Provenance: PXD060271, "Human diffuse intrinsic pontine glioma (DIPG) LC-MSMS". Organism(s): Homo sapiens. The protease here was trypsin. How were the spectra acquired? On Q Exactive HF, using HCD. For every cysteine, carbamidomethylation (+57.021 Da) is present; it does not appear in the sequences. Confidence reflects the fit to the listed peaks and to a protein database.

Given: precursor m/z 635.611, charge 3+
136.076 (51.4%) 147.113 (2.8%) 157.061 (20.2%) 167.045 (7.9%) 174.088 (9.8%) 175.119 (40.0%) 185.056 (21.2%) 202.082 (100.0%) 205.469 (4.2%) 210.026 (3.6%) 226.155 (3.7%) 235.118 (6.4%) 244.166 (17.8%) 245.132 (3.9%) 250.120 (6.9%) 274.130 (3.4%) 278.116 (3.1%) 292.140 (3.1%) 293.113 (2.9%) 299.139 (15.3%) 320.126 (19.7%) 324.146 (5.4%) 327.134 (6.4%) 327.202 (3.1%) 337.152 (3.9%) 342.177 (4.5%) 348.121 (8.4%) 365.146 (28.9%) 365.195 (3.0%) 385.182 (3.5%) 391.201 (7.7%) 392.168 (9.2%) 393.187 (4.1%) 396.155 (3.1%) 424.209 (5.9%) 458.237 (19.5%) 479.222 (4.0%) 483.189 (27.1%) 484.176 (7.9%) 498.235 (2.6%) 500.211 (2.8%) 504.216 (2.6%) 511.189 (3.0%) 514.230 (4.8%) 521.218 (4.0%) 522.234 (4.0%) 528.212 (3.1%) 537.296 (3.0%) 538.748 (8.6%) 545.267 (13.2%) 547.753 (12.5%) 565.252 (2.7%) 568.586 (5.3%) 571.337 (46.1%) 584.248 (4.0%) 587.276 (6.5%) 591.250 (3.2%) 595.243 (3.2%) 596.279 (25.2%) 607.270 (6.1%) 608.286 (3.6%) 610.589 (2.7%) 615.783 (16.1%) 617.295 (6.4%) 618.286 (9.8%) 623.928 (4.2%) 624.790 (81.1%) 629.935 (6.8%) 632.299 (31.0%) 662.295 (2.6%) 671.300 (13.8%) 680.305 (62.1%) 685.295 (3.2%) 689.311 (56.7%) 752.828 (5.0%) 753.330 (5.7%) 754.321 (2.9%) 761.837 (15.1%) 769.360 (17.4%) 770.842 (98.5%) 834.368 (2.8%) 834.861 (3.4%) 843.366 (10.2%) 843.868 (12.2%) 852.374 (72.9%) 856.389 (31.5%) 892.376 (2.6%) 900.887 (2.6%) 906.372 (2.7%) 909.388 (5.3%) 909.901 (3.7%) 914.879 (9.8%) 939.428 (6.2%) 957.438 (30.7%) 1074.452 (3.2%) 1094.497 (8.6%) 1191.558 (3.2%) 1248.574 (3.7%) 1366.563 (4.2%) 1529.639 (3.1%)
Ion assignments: 175.12 = y1; 458.24 = y4; 545.27 = y5; 632.30 = y6; 769.36 = y7; 385.18 = y7^2; 856.39 = y8; 957.44 = y9; 479.22 = y9^2; 1094.50 = y10; 547.75 = y10^2; 1191.56 = y11; 596.28 = y11^2; 1248.57 = y12; 624.79 = y12^2; 689.31 = y13^2; 770.84 = y14^2; 514.23 = y14^3; 852.37 = y15^2; 568.59 = y15^3; 909.39 = y16^2; 202.08 = b2; 365.15 = b3; 528.21 = b4; 939.43 = y9-H2O; 538.75 = y10-H2O^2; 587.28 = y11-H2O^2; 615.78 = y12-H2O^2; 680.31 = y13-H2O^2; 761.84 = y14-H2O^2; 843.37 = y15-H2O^2; 843.87 = y15-NH3^2; 900.89 = y16-NH3^2; 185.06 = b2-NH3; 348.12 = b3-NH3; 174.09 = a2; 337.15 = a3; 500.21 = a4; 629.94 = precursor-NH3^3; 235.12 = internal PH; 250.12 = internal NY-CO; 278.12 = internal NY; 292.14 = internal GPH; 293.11 = internal YE; 299.14 = internal YY-CO; 327.13 = internal YY; 393.19 = internal GPHT; 136.08 = imm(Y)
Putative peptide: SNYYEGPHTSHSSPADR (99%)
Modified residues: none; Explained intensity: 74%; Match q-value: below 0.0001; Protein match: Isoform 3 of NTF2-related export protein 2 (NXT2, Q9NPJ8-3); Neutral mass: 1903.811 Da; Order not shown by the fragments: P14-D16